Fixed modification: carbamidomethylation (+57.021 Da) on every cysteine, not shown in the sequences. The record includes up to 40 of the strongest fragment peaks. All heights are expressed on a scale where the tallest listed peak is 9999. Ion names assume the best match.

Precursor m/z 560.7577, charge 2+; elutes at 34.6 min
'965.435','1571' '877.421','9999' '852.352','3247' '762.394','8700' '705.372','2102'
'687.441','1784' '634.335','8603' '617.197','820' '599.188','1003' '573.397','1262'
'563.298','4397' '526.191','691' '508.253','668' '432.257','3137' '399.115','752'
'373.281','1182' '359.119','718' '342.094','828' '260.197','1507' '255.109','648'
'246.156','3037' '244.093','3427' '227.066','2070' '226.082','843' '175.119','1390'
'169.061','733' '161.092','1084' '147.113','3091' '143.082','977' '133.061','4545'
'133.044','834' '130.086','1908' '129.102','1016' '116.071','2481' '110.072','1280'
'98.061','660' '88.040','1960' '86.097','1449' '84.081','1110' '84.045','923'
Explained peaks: 877.421 (y_9); 762.394 (y_8); 634.335 (y_6); 563.298 (y_5); 244.093 (b_2); 432.257 (y_4); 705.372 (y_7); 227.066 (b_2-NH3); 88.040 (a_1); 86.097 (immonium L/I); 175.119 (y_1); 143.082 (internal AA); 84.045 (immonium Q-NH3); 226.082 (b_2-H2O); 342.094 (b_3-NH3); 399.115 (b_4-NH3); 359.119 (b_3)
Rank 1: DQDGAAMSLGR
Conf.: firm
Chemical formula: C43H73N15O18S
Intensity explained: 59%
Bonds covered: 7 of 10
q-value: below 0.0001
Precursor neutral mass: 1119.501 Da

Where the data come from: Recorded for this sample: organism: Treponema phagedenis; material: cell pellet. Enzymatic digestion was performed using trypsin. Mass spectrometer used: Q Exactive.